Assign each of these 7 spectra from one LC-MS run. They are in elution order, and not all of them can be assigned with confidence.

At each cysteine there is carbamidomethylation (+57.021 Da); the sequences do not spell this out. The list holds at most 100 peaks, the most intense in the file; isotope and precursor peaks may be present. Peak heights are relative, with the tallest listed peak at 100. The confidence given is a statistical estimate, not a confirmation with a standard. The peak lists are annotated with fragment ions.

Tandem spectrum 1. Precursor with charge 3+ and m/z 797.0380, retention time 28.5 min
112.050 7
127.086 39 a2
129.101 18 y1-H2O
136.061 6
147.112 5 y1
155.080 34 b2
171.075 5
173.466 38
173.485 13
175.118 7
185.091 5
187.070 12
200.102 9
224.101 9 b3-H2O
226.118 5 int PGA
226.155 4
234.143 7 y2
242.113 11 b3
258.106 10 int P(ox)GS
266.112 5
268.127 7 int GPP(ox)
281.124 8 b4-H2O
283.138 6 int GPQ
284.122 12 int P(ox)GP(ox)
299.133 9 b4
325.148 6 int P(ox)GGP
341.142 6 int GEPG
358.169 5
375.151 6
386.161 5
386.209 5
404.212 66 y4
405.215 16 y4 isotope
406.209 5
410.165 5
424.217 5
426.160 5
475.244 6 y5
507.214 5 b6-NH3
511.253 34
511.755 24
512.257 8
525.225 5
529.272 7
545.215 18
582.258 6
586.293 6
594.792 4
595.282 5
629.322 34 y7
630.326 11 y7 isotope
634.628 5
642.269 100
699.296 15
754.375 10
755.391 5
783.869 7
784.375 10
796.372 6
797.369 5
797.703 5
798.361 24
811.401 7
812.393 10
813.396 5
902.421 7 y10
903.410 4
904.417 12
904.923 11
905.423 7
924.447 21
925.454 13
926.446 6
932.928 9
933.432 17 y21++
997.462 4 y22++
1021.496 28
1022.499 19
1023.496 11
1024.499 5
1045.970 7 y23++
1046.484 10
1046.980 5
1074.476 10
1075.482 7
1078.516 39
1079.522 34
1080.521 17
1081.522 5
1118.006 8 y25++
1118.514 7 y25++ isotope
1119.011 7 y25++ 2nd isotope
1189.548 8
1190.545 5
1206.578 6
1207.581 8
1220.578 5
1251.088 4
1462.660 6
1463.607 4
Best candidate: GPSGPQGP(ox)GGPP(ox)GP(ox)KGNSGEPGAP(ox)GSK [less likely] or GPSGPQGP(ox)GGP(ox)P(ox)GPKGNSGEPGAP(ox)GSK [less likely]
The site of the modification is ambiguous.
Observed mass: 2388.092 Da

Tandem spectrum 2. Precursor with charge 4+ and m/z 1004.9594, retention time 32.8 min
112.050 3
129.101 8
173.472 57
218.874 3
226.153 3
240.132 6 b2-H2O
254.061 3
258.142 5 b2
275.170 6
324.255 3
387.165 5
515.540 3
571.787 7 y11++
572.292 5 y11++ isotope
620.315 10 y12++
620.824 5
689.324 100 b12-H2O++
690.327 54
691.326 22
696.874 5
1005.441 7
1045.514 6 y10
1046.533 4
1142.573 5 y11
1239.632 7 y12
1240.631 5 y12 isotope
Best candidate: EKPKEVAENQQNQSS(ph)DPEEEKGSQPPPAAESQSSLR at M+1 [less likely] or EKPKEVAENQQNQSSDPEEEKGS(ph)QPPPAAESQSSLR at M+1 [less likely] or EKPKEVAENQQNQS(ph)SDPEEEKGSQPPPAAESQSSLR at M+1 [less likely]
The site of the modification is ambiguous.
Observed mass: 4015.808 Da (M+1 peak)

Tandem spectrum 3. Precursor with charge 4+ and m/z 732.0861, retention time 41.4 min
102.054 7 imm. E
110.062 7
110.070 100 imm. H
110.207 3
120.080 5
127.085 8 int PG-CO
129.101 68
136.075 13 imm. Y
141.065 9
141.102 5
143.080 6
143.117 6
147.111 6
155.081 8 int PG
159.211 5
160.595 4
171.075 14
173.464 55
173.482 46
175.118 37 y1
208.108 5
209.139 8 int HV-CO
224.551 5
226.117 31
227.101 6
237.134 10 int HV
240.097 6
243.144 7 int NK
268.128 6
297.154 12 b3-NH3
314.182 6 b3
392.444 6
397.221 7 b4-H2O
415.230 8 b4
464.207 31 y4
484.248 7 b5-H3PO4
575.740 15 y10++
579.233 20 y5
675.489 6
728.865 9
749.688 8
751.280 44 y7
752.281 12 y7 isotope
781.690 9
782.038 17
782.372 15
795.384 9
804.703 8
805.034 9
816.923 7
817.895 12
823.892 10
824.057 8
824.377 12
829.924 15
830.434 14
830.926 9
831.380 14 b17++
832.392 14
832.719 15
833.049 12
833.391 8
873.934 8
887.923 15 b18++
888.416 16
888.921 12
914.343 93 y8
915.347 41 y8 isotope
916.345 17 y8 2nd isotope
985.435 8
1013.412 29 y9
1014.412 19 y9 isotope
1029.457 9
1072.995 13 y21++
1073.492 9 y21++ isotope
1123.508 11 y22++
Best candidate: ANKTS(ph)PTSGEGARPGGIIHVYGDDSSDR at M+1 [more likely than not]
Observed mass: 2924.315 Da (M+1 peak)

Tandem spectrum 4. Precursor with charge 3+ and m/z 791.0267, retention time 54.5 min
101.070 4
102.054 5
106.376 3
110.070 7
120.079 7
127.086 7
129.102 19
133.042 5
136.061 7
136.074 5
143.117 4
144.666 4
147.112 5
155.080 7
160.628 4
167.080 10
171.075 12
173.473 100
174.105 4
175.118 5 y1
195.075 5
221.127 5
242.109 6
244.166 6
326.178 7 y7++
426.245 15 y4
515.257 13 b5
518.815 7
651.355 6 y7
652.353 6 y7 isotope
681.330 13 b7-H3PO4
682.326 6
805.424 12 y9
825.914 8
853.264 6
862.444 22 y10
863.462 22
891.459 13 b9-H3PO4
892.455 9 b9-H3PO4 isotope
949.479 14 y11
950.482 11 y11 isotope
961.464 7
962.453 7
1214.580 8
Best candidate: SRSPSPS(ph)PLPS(ph)PASGPGPGAPGPR at M+1 [more likely than not]
Observed mass: 2370.058 Da (M+1 peak)

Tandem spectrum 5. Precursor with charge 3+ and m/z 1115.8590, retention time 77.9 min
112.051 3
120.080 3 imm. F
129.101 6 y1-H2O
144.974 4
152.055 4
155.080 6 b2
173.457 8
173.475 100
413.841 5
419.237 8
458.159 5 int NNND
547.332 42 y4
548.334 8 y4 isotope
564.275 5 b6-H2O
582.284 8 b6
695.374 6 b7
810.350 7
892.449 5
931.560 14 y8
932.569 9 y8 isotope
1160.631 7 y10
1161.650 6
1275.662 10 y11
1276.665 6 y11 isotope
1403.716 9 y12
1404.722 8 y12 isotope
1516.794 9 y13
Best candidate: PGPTQTLS(ph)PNGENNNDIIQDNN(deam)GTIIPFRK [highly likely]
Cleavages seen: 9 of 29; Organism: Homo sapiens; Observed mass: 3344.555 Da

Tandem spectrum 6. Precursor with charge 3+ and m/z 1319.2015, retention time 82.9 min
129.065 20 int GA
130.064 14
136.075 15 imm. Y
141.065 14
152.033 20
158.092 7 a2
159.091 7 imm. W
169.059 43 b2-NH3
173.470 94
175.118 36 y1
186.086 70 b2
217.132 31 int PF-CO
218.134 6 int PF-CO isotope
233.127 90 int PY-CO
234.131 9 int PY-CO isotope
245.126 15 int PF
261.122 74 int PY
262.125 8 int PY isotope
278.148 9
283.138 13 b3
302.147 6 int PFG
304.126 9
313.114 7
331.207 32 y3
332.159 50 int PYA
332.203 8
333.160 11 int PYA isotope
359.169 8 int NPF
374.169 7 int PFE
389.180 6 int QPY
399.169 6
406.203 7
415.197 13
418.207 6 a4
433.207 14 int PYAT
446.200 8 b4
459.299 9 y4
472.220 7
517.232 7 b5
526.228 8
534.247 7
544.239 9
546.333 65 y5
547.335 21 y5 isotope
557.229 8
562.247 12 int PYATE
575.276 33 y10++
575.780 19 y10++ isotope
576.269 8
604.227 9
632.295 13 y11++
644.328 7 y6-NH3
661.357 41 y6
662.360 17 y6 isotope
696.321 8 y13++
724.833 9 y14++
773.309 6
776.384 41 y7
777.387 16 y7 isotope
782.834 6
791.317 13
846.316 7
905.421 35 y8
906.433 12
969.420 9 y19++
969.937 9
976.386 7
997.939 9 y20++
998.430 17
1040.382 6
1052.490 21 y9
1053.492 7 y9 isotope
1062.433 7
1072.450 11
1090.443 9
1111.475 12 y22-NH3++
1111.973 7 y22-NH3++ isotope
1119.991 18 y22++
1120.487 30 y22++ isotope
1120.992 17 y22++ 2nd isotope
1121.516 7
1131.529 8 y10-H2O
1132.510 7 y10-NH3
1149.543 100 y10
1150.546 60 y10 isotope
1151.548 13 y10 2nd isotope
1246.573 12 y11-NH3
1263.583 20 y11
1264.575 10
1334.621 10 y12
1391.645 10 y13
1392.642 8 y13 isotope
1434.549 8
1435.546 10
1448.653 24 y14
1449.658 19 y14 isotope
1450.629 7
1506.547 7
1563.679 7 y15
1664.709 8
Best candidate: GQPYATEWS(ph)DDESGNPFGGSETN(deam)GGANPFEDDSKGVR [highly likely]
Cleavages seen: 21 of 36; Organism: Homo sapiens; Observed mass: 3954.583 Da

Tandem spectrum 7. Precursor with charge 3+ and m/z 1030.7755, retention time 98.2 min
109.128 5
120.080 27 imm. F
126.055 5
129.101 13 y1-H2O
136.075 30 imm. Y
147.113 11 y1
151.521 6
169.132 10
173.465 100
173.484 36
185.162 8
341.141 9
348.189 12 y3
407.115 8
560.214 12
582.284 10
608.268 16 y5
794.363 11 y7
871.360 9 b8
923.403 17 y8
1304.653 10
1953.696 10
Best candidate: GMLDNPNEPVSDLSYFDCIESVMENSK [about even]
Observed mass: 3089.305 Da

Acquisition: Material from Homo sapiens was analysed. Phosphoproteome map of neuroanatomical regions of the human brain, comparing left and right hemispheres and regions. Tissue from each region and hemisphere was phospho-enriched and analysed by label-free LC-MS/MS. Sample details: material: brain, frontal cortex; hemisphere: right; extract: TiO2 phosphopeptide enrichment. Digestion: trypsin. The measurements used Orbitrap Fusion as the mass spectrometer and HCD for fragmentation.